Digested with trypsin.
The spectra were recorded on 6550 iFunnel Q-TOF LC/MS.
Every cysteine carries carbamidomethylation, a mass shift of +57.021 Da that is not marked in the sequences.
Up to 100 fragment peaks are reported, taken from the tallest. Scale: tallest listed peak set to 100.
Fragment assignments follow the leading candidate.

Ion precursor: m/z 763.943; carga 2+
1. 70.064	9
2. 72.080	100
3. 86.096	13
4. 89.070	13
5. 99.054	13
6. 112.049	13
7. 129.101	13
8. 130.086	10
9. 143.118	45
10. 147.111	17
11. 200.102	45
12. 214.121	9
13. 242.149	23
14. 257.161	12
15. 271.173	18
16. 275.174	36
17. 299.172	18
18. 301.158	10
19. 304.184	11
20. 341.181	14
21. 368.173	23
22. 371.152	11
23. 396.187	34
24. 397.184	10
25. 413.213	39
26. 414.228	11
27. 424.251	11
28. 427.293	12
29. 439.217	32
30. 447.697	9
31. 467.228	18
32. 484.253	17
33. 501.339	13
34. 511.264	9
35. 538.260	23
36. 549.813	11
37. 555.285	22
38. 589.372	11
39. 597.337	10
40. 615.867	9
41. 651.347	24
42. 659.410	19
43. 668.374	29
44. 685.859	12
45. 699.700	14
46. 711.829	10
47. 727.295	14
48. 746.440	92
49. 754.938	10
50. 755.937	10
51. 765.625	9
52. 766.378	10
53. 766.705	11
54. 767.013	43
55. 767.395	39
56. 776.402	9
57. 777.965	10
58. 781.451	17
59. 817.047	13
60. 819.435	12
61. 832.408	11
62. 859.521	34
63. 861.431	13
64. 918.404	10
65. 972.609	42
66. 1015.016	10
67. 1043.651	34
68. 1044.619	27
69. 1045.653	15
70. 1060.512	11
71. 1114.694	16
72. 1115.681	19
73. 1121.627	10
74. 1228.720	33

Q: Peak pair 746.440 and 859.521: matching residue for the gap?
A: The residue mass of leucine or isoleucine (L/I) is 113.084, which matches the gap of 113.081.

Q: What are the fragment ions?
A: y1 +K = 147.111, y3 +GA = 275.174, y5 +IL = 501.339, y7 +AS = 659.410, y8 +S = 746.440, y9 +L = 859.521, y10 +L = 972.609, y11 +A = 1043.651, y12 +A = 1114.694, y13 +N = 1228.720, b3 +AGA = 200.102, b4 +V = 299.172, b5 +N = 413.213, b6 +A = 484.253, b7 +A = 555.285, b8 +L = 668.374, b9 +L = 781.451, y1-H2O = 129.101, y1-NH3 = 130.086, y3-H2O = 257.161, b5-NH3 = 396.187, b6-NH3 = 467.228, b7-NH3 = 538.260, b8-NH3 = 651.347, b13-H2O = 1121.627, prec-H2O^2 = 754.938, int(LGA) = 242.149, immonium V = 72.080, immonium L/I = 86.096

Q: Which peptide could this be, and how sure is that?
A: AGAVNAALLSASILGAK
Match confidence: 0.99
Runners-up: none close